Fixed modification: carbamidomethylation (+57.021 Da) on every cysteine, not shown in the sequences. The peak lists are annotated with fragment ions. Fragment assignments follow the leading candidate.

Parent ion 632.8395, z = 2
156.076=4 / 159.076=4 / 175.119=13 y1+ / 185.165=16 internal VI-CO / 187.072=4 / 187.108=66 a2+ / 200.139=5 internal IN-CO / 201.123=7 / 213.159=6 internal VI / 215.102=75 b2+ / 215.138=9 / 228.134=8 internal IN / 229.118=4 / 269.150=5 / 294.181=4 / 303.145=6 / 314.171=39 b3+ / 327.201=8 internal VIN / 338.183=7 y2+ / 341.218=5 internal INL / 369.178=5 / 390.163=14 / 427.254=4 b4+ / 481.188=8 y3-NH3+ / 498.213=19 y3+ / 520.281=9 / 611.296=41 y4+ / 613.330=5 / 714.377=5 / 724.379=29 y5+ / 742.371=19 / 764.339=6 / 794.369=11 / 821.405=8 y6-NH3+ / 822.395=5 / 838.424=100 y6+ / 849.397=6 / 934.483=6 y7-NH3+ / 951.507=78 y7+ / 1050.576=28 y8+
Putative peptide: DVVINLICYR [0.50]; or DVVINLLCYR [0.50]
Leucine and isoleucine cannot be told apart here.
Observed mass: 1263.664 Da

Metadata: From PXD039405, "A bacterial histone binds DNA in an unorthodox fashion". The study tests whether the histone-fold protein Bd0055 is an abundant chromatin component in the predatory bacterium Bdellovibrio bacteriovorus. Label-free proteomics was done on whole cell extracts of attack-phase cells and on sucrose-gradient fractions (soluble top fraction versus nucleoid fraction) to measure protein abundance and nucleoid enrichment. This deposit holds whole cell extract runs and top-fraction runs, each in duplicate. For digestion, trypsin was used. Fragmentation = HCD.